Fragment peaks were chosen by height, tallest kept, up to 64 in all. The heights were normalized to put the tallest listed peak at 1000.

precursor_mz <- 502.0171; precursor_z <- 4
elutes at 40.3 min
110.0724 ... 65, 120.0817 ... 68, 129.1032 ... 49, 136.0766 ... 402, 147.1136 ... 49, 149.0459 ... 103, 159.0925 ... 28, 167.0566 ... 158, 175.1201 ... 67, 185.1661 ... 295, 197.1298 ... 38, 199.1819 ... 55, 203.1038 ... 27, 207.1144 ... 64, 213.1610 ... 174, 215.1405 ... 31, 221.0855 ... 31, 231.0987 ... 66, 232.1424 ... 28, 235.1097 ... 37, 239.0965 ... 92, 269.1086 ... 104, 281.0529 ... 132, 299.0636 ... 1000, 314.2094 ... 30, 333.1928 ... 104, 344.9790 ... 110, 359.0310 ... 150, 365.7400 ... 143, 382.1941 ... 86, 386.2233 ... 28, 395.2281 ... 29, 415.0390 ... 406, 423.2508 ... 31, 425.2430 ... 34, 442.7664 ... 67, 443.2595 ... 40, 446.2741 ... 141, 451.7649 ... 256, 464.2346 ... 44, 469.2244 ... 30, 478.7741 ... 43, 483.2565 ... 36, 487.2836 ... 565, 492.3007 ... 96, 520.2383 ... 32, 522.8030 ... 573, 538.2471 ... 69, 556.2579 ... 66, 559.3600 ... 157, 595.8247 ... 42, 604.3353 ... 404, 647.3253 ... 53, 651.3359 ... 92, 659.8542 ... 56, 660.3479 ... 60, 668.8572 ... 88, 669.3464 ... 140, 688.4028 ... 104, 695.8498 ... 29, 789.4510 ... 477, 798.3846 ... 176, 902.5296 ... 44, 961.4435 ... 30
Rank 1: MHISSLEYAAGDITRKGR - secure
PTMs: none
Molecular formula: C85H141N27O27S
Theoretical neutral mass: 2004.0211 Da
Precursor error: +9.1 ppm
Share of listed intensity explained: 46%
Backbone bonds with an ion: 13 of 17
Protein match: PiggyBac transposable element-derived protein 1 (PGBD1, Q96JS3)
Protein's organism: Homo sapiens
Residues whose order the peaks leave open: M1-H2, I13-K16
Fragment matches:
  110.0724 H immonium
  136.0766 Y immonium
  175.1201 y1
  197.1298 internal-IT-H2O
  207.1144 internal-YA-CO
  215.1405 internal-IT
  232.1424 y2
  235.1097 internal-YA
  269.1086 b2
  365.7400 y6 2+
  382.1941 b3
  423.2508 y7 2+
  451.7649 y8 2+
  469.2244 b4
  478.7741 y9-NH3 2+
  487.2836 y9 2+
  522.8030 y10 2+
  538.2471 b5-H2O
  556.2579 b5
  595.8247 y11-NH3 2+
  604.3353 y11 2+
  651.3359 b6-H2O
  659.8542 y12-H2O 2+
  660.3479 y12-NH3 2+
  668.8572 y12 2+
  669.3464 b6
  798.3846 b7
  902.5296 y8
  961.4435 b8

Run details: Species of origin: Homo sapiens. Protease: trypsin. The data were collected using HCD fragmentation.